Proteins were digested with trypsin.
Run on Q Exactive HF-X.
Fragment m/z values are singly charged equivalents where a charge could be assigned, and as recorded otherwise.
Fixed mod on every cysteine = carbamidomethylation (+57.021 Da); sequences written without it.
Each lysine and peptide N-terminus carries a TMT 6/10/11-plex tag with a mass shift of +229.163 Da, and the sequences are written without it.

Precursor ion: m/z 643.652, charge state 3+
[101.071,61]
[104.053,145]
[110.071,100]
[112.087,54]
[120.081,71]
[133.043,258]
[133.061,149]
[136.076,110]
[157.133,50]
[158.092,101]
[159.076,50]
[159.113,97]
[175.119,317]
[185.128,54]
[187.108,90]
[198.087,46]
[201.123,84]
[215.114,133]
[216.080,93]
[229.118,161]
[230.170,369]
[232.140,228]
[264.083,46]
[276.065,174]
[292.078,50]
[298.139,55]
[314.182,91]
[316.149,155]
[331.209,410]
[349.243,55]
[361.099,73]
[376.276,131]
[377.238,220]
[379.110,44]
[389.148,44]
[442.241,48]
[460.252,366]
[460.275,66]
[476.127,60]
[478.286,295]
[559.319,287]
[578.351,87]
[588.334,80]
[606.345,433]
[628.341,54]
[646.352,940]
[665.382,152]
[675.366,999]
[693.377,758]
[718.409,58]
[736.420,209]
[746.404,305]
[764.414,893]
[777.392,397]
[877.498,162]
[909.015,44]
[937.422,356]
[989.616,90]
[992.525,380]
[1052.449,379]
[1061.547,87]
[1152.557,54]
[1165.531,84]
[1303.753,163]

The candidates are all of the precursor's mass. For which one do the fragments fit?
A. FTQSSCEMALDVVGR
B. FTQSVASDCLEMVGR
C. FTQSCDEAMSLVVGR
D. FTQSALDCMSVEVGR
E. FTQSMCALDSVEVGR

Which one? D, FTQSALDCMSVEVGR. How many b and y ions match? 7 for A, 7 for B, 7 for C, 18 for D and 10 for E.

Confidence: 0.99
Peak labels: 175.119 (y(1)), 232.140 (y(2)), 331.209 (y(3)), 460.252 (y(4)), 559.319 (y(5)), 646.352 (y(6)), 777.392 (y(7)), 937.422 (y(8)), 1052.449 (y(9)), 1165.531 (y(10)), 377.238 (b(1)), 478.286 (b(2)), 606.345 (b(3)), 693.377 (b(4)), 764.414 (b(5)), 877.498 (b(6)), 992.525 (b(7)), 1152.557 (b(8)), 158.092 (y(1)-NH3), 215.114 (y(2)-NH3), 314.182 (y(3)-NH3), 442.241 (y(4)-H2O), 628.341 (y(6)-H2O), 460.275 (b(2)-H2O), 588.334 (b(3)-H2O), 675.366 (b(4)-H2O), 746.404 (b(5)-H2O), 349.243 (a(1)), 578.351 (a(3)), 665.382 (a(4)), 736.420 (a(5)), 157.133 (internal-AL-CO), 159.076 (internal-SA), 159.113 (internal-SV-CO), 185.128 (internal-AL), 187.108 (internal-SV), 201.123 (internal-LD-CO), 229.118 (internal-LD), 264.083 (internal-CM-CO), 276.065 (internal-DC), 292.078 (internal-CM), 298.139 (internal-SVE-H2O), 316.149 (internal-SVE), 361.099 (internal-CMS-H2O), 379.110 (internal-CMS), 389.148 (internal-LDC), 101.071 (immonium Q), 104.053 (immonium M), 112.087 (immonium R-NH3), 120.081 (immonium F), 133.043 (immonium C(cam)), 230.170 (intact tag)